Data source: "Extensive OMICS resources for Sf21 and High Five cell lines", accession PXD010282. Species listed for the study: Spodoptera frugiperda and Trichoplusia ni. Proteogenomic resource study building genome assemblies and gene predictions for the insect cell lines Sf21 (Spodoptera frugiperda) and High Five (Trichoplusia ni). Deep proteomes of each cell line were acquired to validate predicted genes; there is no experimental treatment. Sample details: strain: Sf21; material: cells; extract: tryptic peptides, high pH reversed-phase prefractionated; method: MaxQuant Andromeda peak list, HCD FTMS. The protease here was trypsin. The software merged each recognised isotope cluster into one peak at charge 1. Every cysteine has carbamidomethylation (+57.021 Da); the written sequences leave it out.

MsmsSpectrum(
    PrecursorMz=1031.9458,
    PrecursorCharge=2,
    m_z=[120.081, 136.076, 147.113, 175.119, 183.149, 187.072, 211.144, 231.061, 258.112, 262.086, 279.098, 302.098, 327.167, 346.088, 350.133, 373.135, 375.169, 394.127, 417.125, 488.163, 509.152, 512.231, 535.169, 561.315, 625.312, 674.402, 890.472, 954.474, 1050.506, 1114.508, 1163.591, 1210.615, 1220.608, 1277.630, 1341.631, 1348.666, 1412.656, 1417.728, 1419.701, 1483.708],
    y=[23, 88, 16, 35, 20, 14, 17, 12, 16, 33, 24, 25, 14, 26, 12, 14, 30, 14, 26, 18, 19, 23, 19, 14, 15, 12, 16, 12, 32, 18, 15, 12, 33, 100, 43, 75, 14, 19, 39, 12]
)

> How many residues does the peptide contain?
It has 18 residues.

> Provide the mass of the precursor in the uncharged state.
With 1.00728 as the proton mass, (m/z − 1.00728) × 2 = 2061.877 Da.

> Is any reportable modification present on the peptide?
Yes, this peptide carries oxidation on M16 and oxidation to kynurenine on W17.

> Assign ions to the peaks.
136.076 = Y immonium, 175.119 = y1, 279.098 = b2, 302.098 = DDA internal, 346.088 = DDD internal, 373.135 = DDAA internal, 394.127 = b3, 417.125 = DDDA internal, 509.152 = b4, 512.231 = y3, 561.315 = y4-CH4SO, 625.312 = y4, 674.402 = y5-CH4SO, 890.472 = y7-CH4SO, 954.474 = y7, 1050.506 = y8-CH4SO, 1114.508 = y8, 1163.591 = y9-CH4SO, 1220.608 = y10-CH4SO, 1277.630 = y11-CH4SO, 1341.631 = y11, 1348.666 = y12-CH4SO, 1412.656 = y12, 1419.701 = y13-CH4SO, 1483.708 = y13

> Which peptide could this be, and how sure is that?
1. YDDDAAAGGLCSELIM(ox)W(kyn)R [fairly confident, 90%]

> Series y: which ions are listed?
y1, y3, y4, y7, y8, y11, y12 and y13.

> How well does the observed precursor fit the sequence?
From the calculated m/z, 1031.9459, an error of -0.1 ppm follows.